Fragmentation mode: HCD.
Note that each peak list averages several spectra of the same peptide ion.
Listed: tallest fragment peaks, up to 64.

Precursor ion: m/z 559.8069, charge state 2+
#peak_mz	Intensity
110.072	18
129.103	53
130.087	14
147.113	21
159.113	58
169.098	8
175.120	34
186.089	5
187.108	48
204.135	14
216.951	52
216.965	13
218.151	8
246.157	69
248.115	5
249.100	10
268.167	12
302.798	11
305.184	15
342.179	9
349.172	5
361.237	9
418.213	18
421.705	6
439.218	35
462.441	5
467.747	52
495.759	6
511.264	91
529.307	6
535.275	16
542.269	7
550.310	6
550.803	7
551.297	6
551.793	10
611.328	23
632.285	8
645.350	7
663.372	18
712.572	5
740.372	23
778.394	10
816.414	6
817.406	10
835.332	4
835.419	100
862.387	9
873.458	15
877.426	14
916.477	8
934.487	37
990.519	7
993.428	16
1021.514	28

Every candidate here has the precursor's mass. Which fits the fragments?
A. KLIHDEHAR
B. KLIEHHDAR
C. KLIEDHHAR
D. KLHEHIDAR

Candidate D: KLHEHIDAR.

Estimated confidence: very strong, 99%
Fragment annotation:
* 175.12 = y1
* 246.16 = y2
* 611.33 = y5
* 740.37 = y6
* 877.43 = y7
* 439.22 = y7 2+
* 990.52 = y8
* 495.76 = y8 2+
* 645.35 = b5
* 873.46 = b7
* 361.24 = b3-H2O
* 550.80 = prec-H2O 2+
* 551.30 = prec-NH3 2+
* 110.07 = Imm-H